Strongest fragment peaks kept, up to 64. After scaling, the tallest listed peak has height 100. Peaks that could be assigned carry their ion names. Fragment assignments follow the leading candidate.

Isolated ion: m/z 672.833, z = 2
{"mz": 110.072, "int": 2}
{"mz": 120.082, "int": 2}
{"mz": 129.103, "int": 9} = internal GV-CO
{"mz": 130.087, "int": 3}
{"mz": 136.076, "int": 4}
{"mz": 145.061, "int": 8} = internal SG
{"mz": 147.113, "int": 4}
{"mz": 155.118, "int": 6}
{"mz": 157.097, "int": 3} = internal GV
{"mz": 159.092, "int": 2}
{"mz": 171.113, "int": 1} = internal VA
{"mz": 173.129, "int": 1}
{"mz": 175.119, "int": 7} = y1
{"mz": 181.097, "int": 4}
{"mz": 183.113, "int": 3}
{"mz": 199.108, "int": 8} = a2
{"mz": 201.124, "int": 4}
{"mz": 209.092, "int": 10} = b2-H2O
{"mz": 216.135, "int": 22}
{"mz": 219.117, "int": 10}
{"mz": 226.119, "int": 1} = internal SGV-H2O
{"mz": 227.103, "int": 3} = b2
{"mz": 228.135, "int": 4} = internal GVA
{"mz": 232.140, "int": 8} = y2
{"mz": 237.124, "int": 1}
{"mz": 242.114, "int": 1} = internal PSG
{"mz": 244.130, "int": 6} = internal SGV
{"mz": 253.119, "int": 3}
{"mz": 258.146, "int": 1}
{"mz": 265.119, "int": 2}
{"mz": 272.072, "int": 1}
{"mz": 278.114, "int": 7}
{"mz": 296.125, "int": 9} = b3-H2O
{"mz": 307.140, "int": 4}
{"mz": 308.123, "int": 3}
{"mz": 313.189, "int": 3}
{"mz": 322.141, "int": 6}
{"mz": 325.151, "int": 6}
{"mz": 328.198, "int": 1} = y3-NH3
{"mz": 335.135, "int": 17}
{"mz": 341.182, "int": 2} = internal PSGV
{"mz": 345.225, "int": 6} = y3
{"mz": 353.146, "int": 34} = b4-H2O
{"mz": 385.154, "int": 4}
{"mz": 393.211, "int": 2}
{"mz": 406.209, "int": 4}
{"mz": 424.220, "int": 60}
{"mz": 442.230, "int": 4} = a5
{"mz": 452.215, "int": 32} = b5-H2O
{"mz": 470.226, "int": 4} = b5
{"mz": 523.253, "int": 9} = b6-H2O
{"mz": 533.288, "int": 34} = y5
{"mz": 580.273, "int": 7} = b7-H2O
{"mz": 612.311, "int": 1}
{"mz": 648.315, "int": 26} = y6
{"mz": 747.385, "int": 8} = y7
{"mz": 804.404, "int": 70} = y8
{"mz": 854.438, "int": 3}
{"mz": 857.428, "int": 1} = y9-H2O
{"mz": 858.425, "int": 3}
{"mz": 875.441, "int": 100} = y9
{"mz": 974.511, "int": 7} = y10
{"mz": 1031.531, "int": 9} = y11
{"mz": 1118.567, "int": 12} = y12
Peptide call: EPSGVAGVDGMLGR
P(correct): 0.99
Not ruled out: none close
Elemental formula: C55H93N17O20S | Monoisotopic mass: 1343.6503 Da | Backbone bonds with an ion: 11 of 13 | Precursor neutral mass: 1343.651 Da

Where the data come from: Sample: Homo sapiens. For digestion, trypsin was used. For these spectra the fragmentation method was HCD.